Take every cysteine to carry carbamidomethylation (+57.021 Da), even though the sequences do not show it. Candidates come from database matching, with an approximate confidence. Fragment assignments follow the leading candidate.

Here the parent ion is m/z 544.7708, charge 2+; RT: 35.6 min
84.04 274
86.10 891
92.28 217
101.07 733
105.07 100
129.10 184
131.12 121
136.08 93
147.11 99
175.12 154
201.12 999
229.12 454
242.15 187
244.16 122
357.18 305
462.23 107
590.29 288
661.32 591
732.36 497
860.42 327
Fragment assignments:
175.12  y1
462.23  y4
590.29  y5
661.32  y6
732.36  y7
860.42  y8
229.12  b2
357.18  b3
201.12  a2
242.15  int LQ
84.04  imm E-H2O
86.10  imm L/I
101.07  imm Q
Possible peptides:
#1 DLQAAQESAR [0.99]
Mods: none
Elemental formula: C43H73N15O18
Theoretical neutral mass: 1087.5258 Da
Precursor mass error: +1.1 ppm
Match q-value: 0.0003
From protein: TNase-like domain-containing protein (THAPSDRAFT_20637, B8BT62)
Position in protein: 912-921
Order not fixed by the main ion series: D1-L2, E7-A9

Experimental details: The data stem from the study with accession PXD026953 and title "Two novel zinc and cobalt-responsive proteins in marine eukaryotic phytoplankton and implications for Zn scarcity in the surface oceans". The study asks how marine diatoms respond at the proteome level to scarce zinc and cobalt, and identifies two Zn/Co responsive proteins (ZCRP-A and ZCRP-B). In this dataset, Thalassiosira pseudonana cultures grown with added zinc (no cobalt) or with a range of added cobalt (no zinc) were analysed by label-free global proteomics. Experimental condition: organism: Thalassiosira pseudonana; strain: CCMP1335; material: whole cells; treatment: zinc added (no cobalt); time: log phase; medium: EDTA-buffered trace metal seawater medium. enzyme=trypsin. MS/MS acquired on Q Exactive.